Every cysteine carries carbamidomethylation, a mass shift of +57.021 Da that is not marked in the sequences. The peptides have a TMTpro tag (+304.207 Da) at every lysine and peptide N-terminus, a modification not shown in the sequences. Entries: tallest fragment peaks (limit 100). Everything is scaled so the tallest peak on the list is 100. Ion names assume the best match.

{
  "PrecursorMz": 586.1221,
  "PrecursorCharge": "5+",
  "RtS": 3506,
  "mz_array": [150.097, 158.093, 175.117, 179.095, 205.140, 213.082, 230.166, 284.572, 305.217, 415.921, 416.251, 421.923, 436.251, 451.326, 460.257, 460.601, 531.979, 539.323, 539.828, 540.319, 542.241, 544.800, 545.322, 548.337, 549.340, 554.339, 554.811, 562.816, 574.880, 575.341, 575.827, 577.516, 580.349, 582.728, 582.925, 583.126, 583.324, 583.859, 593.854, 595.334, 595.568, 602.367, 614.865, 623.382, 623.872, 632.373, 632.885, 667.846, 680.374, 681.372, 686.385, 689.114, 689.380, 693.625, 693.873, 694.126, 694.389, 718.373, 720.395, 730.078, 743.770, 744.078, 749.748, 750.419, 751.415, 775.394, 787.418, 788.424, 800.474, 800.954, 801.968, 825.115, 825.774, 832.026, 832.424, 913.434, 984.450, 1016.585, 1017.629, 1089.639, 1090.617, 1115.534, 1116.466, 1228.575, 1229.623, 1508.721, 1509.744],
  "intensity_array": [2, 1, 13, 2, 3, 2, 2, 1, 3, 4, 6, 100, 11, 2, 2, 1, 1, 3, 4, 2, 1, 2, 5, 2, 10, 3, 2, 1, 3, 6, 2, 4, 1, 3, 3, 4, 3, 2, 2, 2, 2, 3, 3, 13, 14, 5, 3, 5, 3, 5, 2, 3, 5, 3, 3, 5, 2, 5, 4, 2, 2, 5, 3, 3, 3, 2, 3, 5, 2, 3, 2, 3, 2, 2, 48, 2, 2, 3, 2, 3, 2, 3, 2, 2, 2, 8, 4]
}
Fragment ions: 175.117 y(1), 548.337 y(9)++, 583.859 y(10)++, 421.923 y(11)+++, 749.748 y(20)+++, 436.251 b(1), 549.340 b(2), 680.374 b(3), 751.415 b(4), 667.846 b(9)++, 718.373 b(10)++, 832.424 b(12)++, 158.093 y(1)-NH3, 539.828 y(9)-NH3++, 575.341 y(10)-NH3++, 623.382 y(11)-H2O++, 623.872 y(11)-NH3++, 582.728 precursor-NH3^5, 542.241 internal PDTLD, 582.925 precursor-NH3^5 13C, 583.126 precursor-NH3^5 13C2, 583.324 precursor-NH3^5 13C3
Best match: MIMATNRPDTLDPALLRPGRLDR, 90%
Chemical formula: C119[13C]7H217N37[15N]2O36S2; Mass error: -7.7 ppm; Intensity explained: 59%; Cleavages seen: 10 of 22; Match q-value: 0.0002; Neutral mass: 2925.574 Da; Residues whose order the peaks leave open: T5-D9, L11-D12, L15-D22

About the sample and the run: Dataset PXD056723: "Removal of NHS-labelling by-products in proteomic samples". The study covers Homo sapiens and Bos taurus. Experimental condition: strain: Expi293; material: cell line tryptic peptides; treatment: Tris quench. Peptides were produced with trypsin as the protease. Fragment spectra were generated by HCD and measured on Orbitrap Ascend.